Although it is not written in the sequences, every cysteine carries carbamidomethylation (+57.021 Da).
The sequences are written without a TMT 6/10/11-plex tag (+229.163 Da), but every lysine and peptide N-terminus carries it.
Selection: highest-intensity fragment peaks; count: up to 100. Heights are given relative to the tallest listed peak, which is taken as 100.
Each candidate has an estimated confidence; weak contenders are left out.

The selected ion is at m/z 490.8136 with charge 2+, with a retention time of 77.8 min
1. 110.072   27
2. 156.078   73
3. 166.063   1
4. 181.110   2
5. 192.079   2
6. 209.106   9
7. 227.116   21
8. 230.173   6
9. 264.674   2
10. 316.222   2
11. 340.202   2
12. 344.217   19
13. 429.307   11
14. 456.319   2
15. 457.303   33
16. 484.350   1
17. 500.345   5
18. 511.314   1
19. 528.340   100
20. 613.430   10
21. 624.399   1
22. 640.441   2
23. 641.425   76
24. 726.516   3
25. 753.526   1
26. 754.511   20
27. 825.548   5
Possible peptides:
- NIAIIAH | secure, 99%
Elemental formula: C42[13C]4H78N11[15N]O11
Monoisotopic mass: 979.6018 Da
Precursor error: +11.1 ppm
Intensity explained: 97%
Cleavages seen: 6 of 6
From protein: Large ribosomal subunit assembly factor BipA (bipA, B8FWE0)
Residues: 8-14
Organism: Desulfitobacterium hafniense
Peptide ends: one end was not made by the enzyme
Order not fixed by the main ion series: none
Fragment ions: [(156.078, "y1"), (227.116, "y2"), (340.202, "y3"), (344.217, "b1"), (457.303, "b2"), (528.340, "b3"), (641.425, "b4"), (754.511, "b5"), (825.548, "b6"), (209.106, "y2-H2O"), (511.314, "b3-NH3"), (624.399, "b4-NH3"), (316.222, "a1"), (429.307, "a2"), (500.345, "a3"), (613.430, "a4"), (726.516, "a5"), (110.072, "imm. H"), (230.173, "whole tag")]

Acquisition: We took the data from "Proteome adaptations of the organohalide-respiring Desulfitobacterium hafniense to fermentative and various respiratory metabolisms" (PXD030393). The sample was taken from Desulfitobacterium hafniense DCB-2. The sample: strain: DCB-2; material: cells; extract: OFF-Gel peptide fraction; fraction: 10. Digest: trypsin. Spectra were acquired by HCD fragmentation; the instrument was Orbitrap Fusion Lumos.